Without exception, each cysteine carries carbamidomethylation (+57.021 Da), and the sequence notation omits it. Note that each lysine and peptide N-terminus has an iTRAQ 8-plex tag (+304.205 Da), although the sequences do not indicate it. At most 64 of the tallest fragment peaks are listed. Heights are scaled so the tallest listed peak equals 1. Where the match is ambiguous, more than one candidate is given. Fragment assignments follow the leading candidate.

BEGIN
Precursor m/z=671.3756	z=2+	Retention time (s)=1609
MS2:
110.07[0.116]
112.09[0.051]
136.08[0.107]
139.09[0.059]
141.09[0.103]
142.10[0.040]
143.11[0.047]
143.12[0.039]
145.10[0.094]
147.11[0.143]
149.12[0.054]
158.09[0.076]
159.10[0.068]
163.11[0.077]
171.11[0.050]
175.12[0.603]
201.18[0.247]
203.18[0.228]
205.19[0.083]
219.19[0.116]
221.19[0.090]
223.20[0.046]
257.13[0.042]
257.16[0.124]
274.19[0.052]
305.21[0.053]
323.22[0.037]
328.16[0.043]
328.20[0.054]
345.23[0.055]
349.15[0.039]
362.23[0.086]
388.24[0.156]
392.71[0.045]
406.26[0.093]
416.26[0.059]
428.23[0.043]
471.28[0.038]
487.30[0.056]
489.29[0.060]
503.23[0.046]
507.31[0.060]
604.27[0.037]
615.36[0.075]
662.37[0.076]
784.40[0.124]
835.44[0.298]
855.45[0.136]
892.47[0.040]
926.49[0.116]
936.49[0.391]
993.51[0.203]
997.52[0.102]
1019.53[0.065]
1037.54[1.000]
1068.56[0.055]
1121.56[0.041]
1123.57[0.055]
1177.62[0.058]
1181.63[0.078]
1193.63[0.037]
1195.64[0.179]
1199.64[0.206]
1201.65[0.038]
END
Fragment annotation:
ion	m/z
y1	175.12
y2	274.19
y3	345.23
y4	416.26
y5	487.30
y7	615.36
y9	835.44
y10	936.49
b1	406.26
b2	507.31
b5	784.40
b6	855.45
b7	926.49
b8	997.52
b9	1068.56
y1-NH3	158.09
y2-NH3	257.16
y3-NH3	328.20
b2-H2O	489.29
p-H2O^2	662.37
Imm-R-NH3	112.09
Imm-Y	136.08
tag ion	305.21
Suggested sequence: TTYGGAAAAVR
Estimated probability: 99%
Other candidates: none close
Modified residues: only the fixed ones
Formula: C51[13C]7H96N17[15N]O18
Bond coverage: 9 of 10
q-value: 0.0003
Protein: Nuclear pore complex protein Nup153 (NUP153, A0A452FV25)
Residues whose order the peaks leave open: Y3-G4

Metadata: Material from Capra hircus was analysed. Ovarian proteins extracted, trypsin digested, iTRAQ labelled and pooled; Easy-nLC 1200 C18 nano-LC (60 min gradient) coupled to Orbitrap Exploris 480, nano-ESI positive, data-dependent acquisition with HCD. Sample conditions: strain: Anhui white goat; material: ovary; itraq mix: prepubertal and pubertal ovaries. Peptides were produced with trypsin as the protease.